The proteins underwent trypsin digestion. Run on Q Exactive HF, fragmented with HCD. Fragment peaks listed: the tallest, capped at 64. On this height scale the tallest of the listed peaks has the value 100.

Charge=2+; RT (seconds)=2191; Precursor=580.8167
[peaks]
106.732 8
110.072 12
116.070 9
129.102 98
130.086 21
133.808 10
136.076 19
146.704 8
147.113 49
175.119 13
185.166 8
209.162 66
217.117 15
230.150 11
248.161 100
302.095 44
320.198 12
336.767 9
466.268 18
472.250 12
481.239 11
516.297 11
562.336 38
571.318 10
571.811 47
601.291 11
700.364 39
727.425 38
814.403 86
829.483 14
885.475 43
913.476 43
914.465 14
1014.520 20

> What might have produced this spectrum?
- ERDISVNVTK | very strong

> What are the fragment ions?
147.11 y1 +K; 248.16 y2 +T; 516.30 y9²⁺; 601.29 b5; 700.36 b6 +V; 814.40 b7 +N; 913.48 b8 +V; 1014.52 b9 +T; 129.10 y1-H2O; 130.09 y1-NH3; 230.15 y2-H2O; 885.48 a8; 571.81 prec-H2O²⁺; 472.25 RDIS internal